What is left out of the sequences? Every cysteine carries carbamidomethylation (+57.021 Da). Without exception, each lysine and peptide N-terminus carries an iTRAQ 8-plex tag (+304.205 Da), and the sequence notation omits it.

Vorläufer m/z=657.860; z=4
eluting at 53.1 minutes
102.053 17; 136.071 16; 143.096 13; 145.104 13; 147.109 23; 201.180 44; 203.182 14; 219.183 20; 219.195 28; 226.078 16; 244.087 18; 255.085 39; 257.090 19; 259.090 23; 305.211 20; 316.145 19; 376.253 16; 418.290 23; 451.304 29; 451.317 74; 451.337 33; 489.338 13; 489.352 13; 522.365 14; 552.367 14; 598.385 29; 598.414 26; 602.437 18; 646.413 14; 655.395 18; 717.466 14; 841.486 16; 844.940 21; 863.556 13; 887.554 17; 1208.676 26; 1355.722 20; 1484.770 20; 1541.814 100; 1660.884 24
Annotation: 305.211 = cleaved tag | 418.290 = b1 | 451.317 = y1 | 598.385 = y2 | 646.413 = b3 | 841.486 = y4 | 844.940 = b12^2 | 1208.676 = b8 | 1355.722 = b9 | 1484.770 = b10 | 1541.814 = b11
Likeliest peptide: LIDRDFGSFEGFVNEFK - high
Modifications: only the fixed ones
Matched intensity: 38%
Cleavages seen: 10 of 16
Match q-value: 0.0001
Protein match: superoxide dismutase (Ahy_B08g089654, A0A444XYG8)
Residues: 56-72
Protein's organism: Arachis hypogaea
Precursor neutral mass: 2627.411 Da
Order not shown by the fragments: I2-D3, R4-S8, N14-E15

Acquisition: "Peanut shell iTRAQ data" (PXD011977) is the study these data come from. Sample species: Arachis hypogaea. Recorded for this sample: run type: fraction series; material: shell; extract: high-pH reversed-phase peptide fraction; itraq channels: mixed treatment conditions. For digestion, trypsin was used. Recorded on TripleTOF 5600.